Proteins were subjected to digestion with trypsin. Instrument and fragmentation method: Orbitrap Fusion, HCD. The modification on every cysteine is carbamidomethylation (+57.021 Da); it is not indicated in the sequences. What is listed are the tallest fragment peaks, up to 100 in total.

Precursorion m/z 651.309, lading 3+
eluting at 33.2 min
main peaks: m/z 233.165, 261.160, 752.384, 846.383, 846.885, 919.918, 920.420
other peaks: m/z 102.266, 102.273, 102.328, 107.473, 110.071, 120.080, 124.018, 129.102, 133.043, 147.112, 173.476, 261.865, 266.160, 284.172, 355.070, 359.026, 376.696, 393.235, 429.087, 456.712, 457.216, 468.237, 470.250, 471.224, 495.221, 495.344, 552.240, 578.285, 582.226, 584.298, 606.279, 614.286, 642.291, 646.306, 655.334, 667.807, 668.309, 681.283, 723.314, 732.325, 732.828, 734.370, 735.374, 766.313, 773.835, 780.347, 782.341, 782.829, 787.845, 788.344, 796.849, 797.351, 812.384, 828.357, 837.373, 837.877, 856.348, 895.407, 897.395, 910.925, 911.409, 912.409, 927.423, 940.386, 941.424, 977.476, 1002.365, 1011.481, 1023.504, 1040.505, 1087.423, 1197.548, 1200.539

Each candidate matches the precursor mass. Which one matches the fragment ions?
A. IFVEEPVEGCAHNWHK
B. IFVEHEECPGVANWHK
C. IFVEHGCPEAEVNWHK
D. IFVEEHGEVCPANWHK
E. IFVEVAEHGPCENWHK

Which one? D, IFVEEHGEVCPANWHK.

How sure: 0.99
Fragment matches: immonium H at 110.071 | immonium F at 120.080 | y1-H2O+ at 129.102 | immonium C(cam) at 133.043 | y1+ at 147.112 | a2+ at 233.165 | b2+ at 261.160 | y2-H2O+ at 266.160 | y2+ at 284.172 | y6++ at 376.696 | y7++ at 456.712 | y3+ at 470.250 | b8++ at 471.224 | VEEH internal at 495.221 | y4+ at 584.298 | PANWH internal at 606.279 | y5+ at 655.334 | y11++ at 667.807 | y11++ iso1 at 668.309 | y12-H2O++ at 723.314 | y12++ at 732.325 | b13-H2O++ at 732.828 | y6+ at 752.384 | y13-H2O++ at 787.845 | y13-NH3++ at 788.344 | y13++ at 796.849 | y13++ iso1 at 797.351 | b7+ at 812.384 | y14-H2O++ at 837.373 | y14-NH3++ at 837.877 | y14++ at 846.383 | y14++ iso1 at 846.885 | y15-H2O++ at 910.925 | y15-NH3++ at 911.409 | y7+ at 912.409 | y15++ at 919.918 | y15++ iso1 at 920.420 | b8+ at 941.424 | y8+ at 1011.481 | b9+ at 1040.505 | y10+ at 1197.548 | b10+ at 1200.539